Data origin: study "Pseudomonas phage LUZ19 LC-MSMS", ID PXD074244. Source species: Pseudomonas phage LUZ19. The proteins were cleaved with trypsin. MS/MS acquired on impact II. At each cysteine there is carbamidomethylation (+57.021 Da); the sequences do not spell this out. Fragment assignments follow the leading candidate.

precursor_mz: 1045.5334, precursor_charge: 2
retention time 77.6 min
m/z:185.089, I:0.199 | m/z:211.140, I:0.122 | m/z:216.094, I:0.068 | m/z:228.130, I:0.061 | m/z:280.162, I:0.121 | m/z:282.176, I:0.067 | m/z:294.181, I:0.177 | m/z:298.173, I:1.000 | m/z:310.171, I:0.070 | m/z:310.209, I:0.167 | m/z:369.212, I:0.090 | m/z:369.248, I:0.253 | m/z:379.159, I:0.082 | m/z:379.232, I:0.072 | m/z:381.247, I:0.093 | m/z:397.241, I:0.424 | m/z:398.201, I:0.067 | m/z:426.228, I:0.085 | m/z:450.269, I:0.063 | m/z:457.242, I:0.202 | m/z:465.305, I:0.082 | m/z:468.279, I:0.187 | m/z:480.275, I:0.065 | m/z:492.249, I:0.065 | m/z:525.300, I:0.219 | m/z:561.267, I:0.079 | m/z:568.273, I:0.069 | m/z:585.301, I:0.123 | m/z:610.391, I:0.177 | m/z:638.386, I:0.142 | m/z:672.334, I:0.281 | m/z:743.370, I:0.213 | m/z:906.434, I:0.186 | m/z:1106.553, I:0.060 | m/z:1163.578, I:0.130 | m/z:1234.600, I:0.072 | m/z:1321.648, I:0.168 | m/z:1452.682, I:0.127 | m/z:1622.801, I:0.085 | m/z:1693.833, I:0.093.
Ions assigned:
- y2 +FK, 294.18
- y3 +Y, 457.24
- y4 +Q, 585.30
- y5 +S, 672.33
- y6 +A, 743.37
- y7 +Y, 906.43
- y9 +SL, 1106.55
- y10 +G, 1163.58
- y11 +A, 1234.60
- y12 +S, 1321.65
- y13 +M, 1452.68
- y15 +GL, 1622.80
- y16 +A, 1693.83
- b2 +SP, 185.09
- b3 +L, 298.17
- b4 +V, 397.24
- b5 +A, 468.28
- b6 +G, 525.30
- b7 +L, 638.39
- y4-NH3, 568.27
- b3-H2O, 280.16
- b4-H2O, 379.23
- b5-H2O, 450.27
- a4, 369.25
- a7, 610.39
- internal-SQY, 379.16
- internal-PLVA, 381.25
Peptide call: SPLVAGLMSAGSLYASQYFK
Posterior probability: 0.99
Modified residues: none; Chemical formula: C96H148N22O28S; Calculated mass: 2089.0554 Da; Bonds covered: 16 of 19; Source protein: Internal virion protein (gp35, A9J7C2); Order not shown by the fragments: S1-P2, S12-L13, F19-K20